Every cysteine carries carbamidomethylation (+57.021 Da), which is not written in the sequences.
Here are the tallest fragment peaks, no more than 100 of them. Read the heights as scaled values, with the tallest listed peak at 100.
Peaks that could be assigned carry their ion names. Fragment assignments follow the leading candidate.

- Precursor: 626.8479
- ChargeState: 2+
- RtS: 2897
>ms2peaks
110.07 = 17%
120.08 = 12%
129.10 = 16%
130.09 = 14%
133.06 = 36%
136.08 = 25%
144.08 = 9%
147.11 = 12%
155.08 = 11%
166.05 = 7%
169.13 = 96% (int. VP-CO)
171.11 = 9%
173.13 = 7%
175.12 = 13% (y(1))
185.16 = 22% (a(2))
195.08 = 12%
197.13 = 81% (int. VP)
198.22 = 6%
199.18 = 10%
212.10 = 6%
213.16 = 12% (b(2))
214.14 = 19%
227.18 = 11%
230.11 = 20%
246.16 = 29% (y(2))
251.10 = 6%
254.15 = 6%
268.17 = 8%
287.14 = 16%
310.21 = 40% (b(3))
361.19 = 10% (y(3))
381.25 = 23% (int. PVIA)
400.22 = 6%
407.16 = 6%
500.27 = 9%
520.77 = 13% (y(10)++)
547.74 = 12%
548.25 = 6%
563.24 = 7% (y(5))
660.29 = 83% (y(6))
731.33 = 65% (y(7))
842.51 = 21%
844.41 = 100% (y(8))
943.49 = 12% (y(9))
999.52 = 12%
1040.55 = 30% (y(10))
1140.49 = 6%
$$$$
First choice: LVPVIAPSDDAR (0.99)
Modified residues: none; Error: -0.8 ppm; Explained intensity: 63%; Organism: Homo sapiens; Measured neutral mass: 1251.681 Da; Termini: one end was not made by the enzyme; Order not fixed by the main ion series: L1-V2, S8-D9

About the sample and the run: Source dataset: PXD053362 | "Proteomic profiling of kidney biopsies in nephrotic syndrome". The analysed material came from Homo sapiens. Experimental condition: material: laser-microdissected kidney biopsy tissue (FFPE); clinical group: idiopathic nephrotic syndrome. Peptides were generated by digestion with trypsin. MS/MS on Orbitrap Exploris 480, fragmentation by HCD.